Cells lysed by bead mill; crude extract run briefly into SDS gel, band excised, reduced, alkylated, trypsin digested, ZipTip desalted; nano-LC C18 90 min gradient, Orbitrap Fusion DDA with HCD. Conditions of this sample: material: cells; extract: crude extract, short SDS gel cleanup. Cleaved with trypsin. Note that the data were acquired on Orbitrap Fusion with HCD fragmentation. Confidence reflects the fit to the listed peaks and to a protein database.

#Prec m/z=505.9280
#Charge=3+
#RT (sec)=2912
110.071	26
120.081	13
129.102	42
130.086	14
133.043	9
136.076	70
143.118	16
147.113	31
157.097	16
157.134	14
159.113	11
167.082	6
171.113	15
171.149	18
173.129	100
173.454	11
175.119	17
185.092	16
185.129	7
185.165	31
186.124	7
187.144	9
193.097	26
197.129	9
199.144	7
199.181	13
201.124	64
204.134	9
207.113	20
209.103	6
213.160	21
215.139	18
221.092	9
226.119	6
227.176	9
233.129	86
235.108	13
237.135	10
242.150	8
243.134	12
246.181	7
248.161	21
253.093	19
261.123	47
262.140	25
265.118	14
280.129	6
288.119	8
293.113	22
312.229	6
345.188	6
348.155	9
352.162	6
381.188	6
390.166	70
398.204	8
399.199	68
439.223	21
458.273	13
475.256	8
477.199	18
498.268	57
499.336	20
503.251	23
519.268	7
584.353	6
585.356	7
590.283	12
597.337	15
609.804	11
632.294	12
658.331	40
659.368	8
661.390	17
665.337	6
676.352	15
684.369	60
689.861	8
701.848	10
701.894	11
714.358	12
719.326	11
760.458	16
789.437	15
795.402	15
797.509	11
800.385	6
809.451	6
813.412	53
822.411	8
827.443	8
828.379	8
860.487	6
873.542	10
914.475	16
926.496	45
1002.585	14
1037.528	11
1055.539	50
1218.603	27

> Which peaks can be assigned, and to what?
147.113 is y1 +K | 262.140 is y2 +D | 399.199 is y3 +H | 498.268 is y4 +V | 597.337 is y5 +V | 684.369 is y6 +S | 813.412 is y7 +E | 926.496 is y8 +I | 1055.539 is y9 +E | 1218.603 is y10 +Y | 609.804 is y10 2+ | 658.331 is y11 2+ +P | 439.223 is y11 3+ | 701.848 is y12 2+ +S | 201.124 is b2 +IS | 590.283 is b5 +PYE | 129.102 is y1-H2O | 130.086 is y1-NH3 | 381.188 is y3-H2O | 795.402 is y7-H2O | 398.204 is y7-H2O 2+ | 1037.528 is y9-H2O | 519.268 is y9-H2O 2+ | 173.129 is a2 | 157.097 is SP-CO internal | 167.082 is SP-H2O internal | 171.149 is VV-CO internal | 185.092 is SP internal | 199.144 is VV internal | 215.139 is EI-CO internal | 233.129 is PY-CO internal | 237.135 is VH internal | 243.134 is EI internal | 253.093 is HD internal | 261.123 is PY internal | 265.118 is YE-CO internal | 293.113 is YE internal | 348.155 is SPY internal | 352.162 is VHD internal | 390.166 is PYE internal | 477.199 is SPYE internal | 503.251 is PYEI internal | 632.294 is PYEIE internal | 719.326 is PYEIES internal | 110.071 is immonium H | 136.076 is immonium Y

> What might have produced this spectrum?
ISPYEIESVVHDK
Confidence: secure, 99%